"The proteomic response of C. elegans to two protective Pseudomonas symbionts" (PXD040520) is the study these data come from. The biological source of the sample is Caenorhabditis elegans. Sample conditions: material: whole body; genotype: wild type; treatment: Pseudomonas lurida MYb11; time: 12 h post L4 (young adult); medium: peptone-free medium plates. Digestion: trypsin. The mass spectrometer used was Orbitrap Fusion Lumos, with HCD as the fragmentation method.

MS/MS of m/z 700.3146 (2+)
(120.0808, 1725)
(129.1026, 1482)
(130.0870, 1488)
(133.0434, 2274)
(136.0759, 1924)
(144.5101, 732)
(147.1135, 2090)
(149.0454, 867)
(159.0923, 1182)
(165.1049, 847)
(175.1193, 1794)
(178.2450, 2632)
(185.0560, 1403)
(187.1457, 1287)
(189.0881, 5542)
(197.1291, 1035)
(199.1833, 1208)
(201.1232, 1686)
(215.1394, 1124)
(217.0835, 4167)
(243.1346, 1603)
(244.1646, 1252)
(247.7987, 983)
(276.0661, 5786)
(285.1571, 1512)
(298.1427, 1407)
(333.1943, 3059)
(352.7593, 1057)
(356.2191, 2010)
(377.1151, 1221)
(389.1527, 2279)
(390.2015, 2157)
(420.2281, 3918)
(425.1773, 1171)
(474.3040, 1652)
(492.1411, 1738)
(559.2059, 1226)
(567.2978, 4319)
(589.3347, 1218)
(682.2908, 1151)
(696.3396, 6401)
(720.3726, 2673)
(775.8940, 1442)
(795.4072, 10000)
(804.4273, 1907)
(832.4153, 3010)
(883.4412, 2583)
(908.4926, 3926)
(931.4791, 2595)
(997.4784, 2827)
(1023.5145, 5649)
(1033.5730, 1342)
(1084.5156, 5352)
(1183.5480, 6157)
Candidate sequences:
1. SEC[Carbamidomethyl]DIVEFSWK (99%)
Chemical formula: C62H90N14O21S; Calculated mass: 1398.6126 Da; Precursor mass error: +1.5 ppm; Intensity explained: 56%; Cleavages seen: 9 of 10; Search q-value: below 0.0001; Protein's organism: Caenorhabditis elegans; Precursor neutral mass: 1398.615 Da; Order taken from the database: S1-E2
Ion assignments: imm F 120.08, y1-H2O 129.10, y1-NH3 130.09, imm C(cam) 133.04, y1 147.11, imm W 159.09, a2 189.09, b2 217.08, int(C[Carbamidomethyl]D) 276.07, y2 333.19, b3 377.12, int(C[Carbamidomethyl]DI) 389.15, y3 420.23, b4 492.14, y4 567.30, y5 696.34, y6 795.41, y7 908.49, y8 1023.51, y9 1183.55